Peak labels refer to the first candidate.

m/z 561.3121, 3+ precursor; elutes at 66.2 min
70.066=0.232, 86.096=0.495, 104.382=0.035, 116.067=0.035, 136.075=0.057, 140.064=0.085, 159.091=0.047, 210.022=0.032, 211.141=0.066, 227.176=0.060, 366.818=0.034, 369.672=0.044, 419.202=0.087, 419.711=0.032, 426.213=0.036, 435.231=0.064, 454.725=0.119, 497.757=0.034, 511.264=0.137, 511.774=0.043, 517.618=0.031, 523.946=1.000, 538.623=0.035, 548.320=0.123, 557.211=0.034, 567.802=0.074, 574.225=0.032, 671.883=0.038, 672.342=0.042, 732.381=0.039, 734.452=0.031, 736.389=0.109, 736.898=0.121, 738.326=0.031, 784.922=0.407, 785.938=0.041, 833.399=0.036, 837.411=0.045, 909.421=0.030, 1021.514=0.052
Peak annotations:
435.23  y3 +YPR
548.32  y4 +L
671.88  y11 2+
736.39  y12 2+ +E
784.92  y13 2+ +P
211.14  b2 +LP
426.21  b7 2+
1021.51  b9 +VA
511.26  b9 2+
567.80  b10 2+ +I
833.40  b7-H2O
70.07  imm(P)
86.10  imm(L/I)
136.08  imm(Y)
Suggested sequence: LPEERPEVAILYPR
Assignment confidence: confident
Precursor mass error: -3.2 ppm; Share of listed intensity explained: 47%; Bonds covered: 7 of 13; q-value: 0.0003; Protein: ABC transporter substrate-binding protein (HFX_1692, I3R588); Stretches of unproven order: E4-E7, V8-A9, Y12-R14

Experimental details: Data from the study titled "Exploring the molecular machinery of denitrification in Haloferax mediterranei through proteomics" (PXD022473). Sample from Haloferax mediterranei ATCC 33500. The sample: strain: R-4 (ATCC 33500); material: membrane fraction (detergent micelles); genotype: wild type; treatment: anaerobic with 50 mM nitrate (denitrifying); time: 6 days anaerobic incubation; medium: 20% salt water with 0.5% yeast extract; extract: Triton X-100 solubilised membrane proteins; method: reversed-phase peptide LC, positive ESI QTOF, Auto MS/MS. The sample was digested using trypsin. Which fragmentation method? CID.